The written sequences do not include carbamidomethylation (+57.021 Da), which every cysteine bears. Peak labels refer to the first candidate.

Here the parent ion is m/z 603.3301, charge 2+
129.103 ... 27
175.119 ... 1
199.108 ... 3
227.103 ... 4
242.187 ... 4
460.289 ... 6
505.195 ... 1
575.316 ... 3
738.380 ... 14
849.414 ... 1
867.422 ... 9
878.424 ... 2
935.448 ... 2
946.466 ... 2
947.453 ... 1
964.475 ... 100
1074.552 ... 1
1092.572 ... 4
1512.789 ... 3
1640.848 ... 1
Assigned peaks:
- 175.119: y1 +R
- 460.289: y4 +ALT
- 575.316: y5 +D
- 738.380: y6 +Y
- 867.422: y7 +E
- 964.475: y8 +P
- 1092.572: y9 +K
- 242.187: b2 +LK
- 849.414: y7-H2O
- 946.466: y8-H2O
- 947.453: y8-NH3
- 1074.552: y9-H2O
- 199.108: int PE-CO
- 227.103: int PE
- 505.195: int PEYD
Peptide: LKPEYDALTR (firm, 99%)
Chemical formula: C54H88N14O17
Calculated monoisotopic mass: 1204.6452 Da
Explained intensity: 82%
Cleavages seen: 7 of 9
Precursor neutral mass: 1204.646 Da

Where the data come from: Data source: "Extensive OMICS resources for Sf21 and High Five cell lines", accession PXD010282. The study covers Spodoptera frugiperda and Trichoplusia ni. Protease for the digest: trypsin. Fragment m/z values are singly charged equivalents where a charge could be assigned, and as recorded otherwise.